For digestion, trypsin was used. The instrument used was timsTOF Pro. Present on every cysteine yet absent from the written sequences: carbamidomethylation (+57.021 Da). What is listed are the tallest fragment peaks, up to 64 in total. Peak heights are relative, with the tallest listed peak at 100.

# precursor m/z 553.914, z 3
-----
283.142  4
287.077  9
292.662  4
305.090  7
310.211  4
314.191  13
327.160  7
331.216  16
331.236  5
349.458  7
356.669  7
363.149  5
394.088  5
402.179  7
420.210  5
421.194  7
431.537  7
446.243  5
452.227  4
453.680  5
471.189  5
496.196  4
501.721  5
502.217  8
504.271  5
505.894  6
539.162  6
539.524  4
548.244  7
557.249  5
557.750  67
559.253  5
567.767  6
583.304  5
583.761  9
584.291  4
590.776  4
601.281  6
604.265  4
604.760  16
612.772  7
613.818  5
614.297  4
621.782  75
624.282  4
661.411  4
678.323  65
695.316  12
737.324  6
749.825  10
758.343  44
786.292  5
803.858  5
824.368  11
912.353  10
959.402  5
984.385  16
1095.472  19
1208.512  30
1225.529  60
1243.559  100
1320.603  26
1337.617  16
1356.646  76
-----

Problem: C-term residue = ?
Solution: Residue: arginine (R).

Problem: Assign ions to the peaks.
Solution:
331.216 → y2+
446.243 → y3+
583.304 → y4+
356.669 → y5++
421.194 → y6++
557.750 → y8++
621.782 → y9++
678.323 → y10++
758.343 → y11++
505.894 → y11+++
305.090 → b3+
314.191 → y2-NH3+
695.316 → y5-NH3+
824.368 → y6-NH3+
984.385 → y7-NH3+
1225.529 → y9-NH3+
612.772 → y9-H2O++
1337.617 → y10-H2O+
749.825 → y11-NH3++
287.077 → b3-H2O+
548.244 → p-NH3+++
402.179 → int CLQ

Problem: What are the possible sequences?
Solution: GSCLQLCEEHDRR (99%)